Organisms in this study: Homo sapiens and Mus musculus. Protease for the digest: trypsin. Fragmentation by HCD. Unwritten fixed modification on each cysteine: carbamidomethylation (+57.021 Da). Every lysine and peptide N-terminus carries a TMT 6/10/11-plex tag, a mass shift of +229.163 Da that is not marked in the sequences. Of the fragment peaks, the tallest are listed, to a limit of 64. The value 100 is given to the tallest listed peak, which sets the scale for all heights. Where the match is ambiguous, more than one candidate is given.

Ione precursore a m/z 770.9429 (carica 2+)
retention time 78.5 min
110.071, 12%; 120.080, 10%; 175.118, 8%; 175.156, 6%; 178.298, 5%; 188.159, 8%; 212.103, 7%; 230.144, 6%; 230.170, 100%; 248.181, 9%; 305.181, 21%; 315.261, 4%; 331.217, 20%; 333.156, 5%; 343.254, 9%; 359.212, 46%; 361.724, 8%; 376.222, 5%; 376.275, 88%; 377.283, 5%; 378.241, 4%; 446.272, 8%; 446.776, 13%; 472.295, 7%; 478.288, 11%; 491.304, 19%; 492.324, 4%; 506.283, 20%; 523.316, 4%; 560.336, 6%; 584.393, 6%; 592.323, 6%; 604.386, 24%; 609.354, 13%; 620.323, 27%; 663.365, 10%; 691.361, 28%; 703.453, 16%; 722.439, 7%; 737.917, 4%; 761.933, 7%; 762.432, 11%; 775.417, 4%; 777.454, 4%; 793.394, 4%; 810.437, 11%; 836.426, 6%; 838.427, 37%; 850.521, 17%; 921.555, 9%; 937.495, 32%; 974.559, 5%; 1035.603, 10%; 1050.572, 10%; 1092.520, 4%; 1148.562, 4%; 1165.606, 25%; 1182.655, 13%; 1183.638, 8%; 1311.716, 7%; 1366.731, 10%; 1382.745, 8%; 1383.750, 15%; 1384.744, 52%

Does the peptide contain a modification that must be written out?
No modification to report.

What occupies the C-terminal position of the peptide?
Lysine, written K.

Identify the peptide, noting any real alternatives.
EFNAFVLDK
Est. probability: 0.99

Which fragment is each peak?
{"imm F": 120.080, "cleaved tag": 230.170, "a1+": 331.217, "internal FNA": 333.156, "b1+": 359.212, "y1+": 376.275, "a2+": 478.288, "y2+": 491.304, "b2+": 506.283, "a3+": 592.323, "y3+": 604.386, "b3+": 620.323, "a4+": 663.365, "b4+": 691.361, "y4+": 703.453, "p-H2O++": 761.933, "p-NH3++": 762.432, "a5+": 810.437, "b5+": 838.427, "y5+": 850.521, "y6+": 921.555, "b6+": 937.495, "y7+": 1035.603, "b7+": 1050.572, "b8+": 1165.606}

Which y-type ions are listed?
y1, y2, y3, y4, y5, y6 and y7.

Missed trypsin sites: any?
It has none.